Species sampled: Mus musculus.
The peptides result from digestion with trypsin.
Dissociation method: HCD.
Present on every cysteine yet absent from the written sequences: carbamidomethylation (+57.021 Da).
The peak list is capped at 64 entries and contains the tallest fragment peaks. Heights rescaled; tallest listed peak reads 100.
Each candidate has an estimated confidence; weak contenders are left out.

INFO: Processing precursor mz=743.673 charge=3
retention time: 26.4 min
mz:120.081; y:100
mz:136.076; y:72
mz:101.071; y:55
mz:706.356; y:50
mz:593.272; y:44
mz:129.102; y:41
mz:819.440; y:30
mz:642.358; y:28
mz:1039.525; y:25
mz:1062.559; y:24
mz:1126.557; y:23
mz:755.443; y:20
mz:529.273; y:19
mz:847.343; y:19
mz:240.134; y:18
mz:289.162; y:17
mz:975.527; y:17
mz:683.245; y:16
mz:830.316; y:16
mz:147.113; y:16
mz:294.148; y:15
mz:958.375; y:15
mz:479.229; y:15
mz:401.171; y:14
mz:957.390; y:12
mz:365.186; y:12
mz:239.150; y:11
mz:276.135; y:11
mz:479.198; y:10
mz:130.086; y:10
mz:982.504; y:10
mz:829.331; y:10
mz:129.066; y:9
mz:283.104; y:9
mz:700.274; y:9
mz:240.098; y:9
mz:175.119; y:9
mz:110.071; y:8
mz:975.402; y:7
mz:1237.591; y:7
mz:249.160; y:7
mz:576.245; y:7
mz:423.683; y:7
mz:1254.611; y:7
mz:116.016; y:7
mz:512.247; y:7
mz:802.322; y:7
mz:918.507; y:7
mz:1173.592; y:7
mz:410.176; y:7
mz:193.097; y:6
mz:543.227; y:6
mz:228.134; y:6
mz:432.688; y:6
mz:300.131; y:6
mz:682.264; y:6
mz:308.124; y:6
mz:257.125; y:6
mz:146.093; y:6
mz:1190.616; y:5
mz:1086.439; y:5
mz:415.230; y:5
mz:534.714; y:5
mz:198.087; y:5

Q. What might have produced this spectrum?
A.
- [Gln->pyro-Glu]-QKENGCFQQSGYLLNNAM[Oxidation]K 0.99

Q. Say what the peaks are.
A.
- 101.071: imm(Q)
- 120.081: imm(F)
- 129.102: y1-H2O
- 130.086: y1-NH3
- 136.076: imm(Y)
- 147.113: y1
- 228.134: int LN
- 240.134: b2
- 257.125: int QQ
- 276.135: int FQ
- 294.148: y2
- 300.131: int NNA
- 308.124: int SGY
- 365.186: y3
- 415.230: y4-CH4SO
- 479.198: b8-H2O++
- 479.229: y4
- 529.273: y5-CH4SO
- 543.227: b9-H2O++
- 576.245: y5-NH3
- 593.272: y5
- 642.358: y6-CH4SO
- 682.264: b6-H2O
- 683.245: b6-NH3
- 700.274: b6
- 706.356: y6
- 755.443: y7-CH4SO
- 819.440: y7
- 829.331: b7-H2O
- 830.316: b7-NH3
- 847.343: b7
- 918.507: y8-CH4SO
- 957.390: b8-H2O
- 958.375: b8-NH3
- 975.402: b8
- 975.527: y9-CH4SO
- 982.504: y8
- 1039.525: y9
- 1062.559: y10-CH4SO
- 1086.439: b9-NH3
- 1126.557: y10
- 1190.616: y11-CH4SO
- 1237.591: y11-NH3
- 1254.611: y11